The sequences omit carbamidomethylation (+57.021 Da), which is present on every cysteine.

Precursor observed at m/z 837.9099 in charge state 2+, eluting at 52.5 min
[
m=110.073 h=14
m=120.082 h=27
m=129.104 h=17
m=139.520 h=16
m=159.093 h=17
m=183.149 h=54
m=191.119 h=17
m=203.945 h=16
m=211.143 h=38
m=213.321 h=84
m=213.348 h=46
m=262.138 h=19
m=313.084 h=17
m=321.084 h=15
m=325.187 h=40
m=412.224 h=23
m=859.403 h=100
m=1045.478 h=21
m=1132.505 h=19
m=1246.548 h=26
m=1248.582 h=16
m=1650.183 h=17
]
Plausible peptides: {"FAPLNSWPDNASLDK": "90%"}
Elemental formula: C76H111N19O24 | Precursor mass error: +0.2 ppm | Backbone bonds with an ion: 5 of 14 | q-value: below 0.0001 | Source protein: Catalase-peroxidase (katG, P9WIE5) | Protein positions: 129-143 | Observed mass: 1673.805 Da
Fragment assignments: 859.403 [y8] | 1246.548 [y11] | 1045.478 [y9] | 1132.505 [y10] | 262.138 [y2]

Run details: Sample organism: Mycobacterium tuberculosis. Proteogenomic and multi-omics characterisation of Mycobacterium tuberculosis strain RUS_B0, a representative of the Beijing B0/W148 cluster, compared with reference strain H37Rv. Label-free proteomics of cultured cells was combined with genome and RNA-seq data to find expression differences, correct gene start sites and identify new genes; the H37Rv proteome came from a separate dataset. Sample conditions: material: cells; medium: Middlebrook 7H9 with OADC; extract: whole-cell lysate, in-gel trypsin digest. Digestion: trypsin. Data acquired on Q Exactive.